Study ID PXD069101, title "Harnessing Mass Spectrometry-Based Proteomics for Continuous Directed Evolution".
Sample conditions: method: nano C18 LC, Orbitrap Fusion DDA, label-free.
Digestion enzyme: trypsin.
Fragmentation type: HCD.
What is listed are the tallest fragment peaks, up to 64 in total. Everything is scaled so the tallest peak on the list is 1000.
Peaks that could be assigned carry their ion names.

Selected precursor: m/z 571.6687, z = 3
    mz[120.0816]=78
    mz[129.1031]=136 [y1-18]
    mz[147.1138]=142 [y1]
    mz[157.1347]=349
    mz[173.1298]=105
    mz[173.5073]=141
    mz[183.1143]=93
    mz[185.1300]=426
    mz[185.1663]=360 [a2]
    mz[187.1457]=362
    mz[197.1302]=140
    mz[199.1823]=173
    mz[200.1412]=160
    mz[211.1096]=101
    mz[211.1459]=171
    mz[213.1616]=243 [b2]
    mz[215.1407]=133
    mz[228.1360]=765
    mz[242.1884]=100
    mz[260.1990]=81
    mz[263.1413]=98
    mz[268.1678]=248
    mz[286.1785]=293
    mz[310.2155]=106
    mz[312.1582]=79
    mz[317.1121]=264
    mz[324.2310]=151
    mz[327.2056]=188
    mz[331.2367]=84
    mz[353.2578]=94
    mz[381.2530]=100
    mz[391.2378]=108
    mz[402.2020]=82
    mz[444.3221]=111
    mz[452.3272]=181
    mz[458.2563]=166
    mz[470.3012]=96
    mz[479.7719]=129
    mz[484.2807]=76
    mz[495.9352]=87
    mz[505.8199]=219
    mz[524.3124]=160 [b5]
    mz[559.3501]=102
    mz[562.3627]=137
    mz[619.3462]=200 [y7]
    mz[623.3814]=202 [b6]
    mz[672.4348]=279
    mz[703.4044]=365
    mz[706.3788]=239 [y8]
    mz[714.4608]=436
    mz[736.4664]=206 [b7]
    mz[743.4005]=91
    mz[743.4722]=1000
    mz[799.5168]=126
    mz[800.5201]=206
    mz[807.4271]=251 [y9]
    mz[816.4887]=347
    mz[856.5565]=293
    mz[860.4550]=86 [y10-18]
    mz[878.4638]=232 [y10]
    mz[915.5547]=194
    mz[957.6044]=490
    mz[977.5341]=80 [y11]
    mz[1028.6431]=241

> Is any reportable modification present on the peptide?
No reportable modification.

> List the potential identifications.
LVVDPVLVATSGSSLAGK - 99%
Another precursor seems to contribute: IATIALDIALK (2+, m/z 571.37): b2 185.1300, y2 260.1990, b3 286.1785, y3 331.2367, y4 444.3221, b5 470.3012, y5 559.3501, y6 672.4348, y7 743.4722, y8 856.5565, y9 957.6044, y10 1028.6431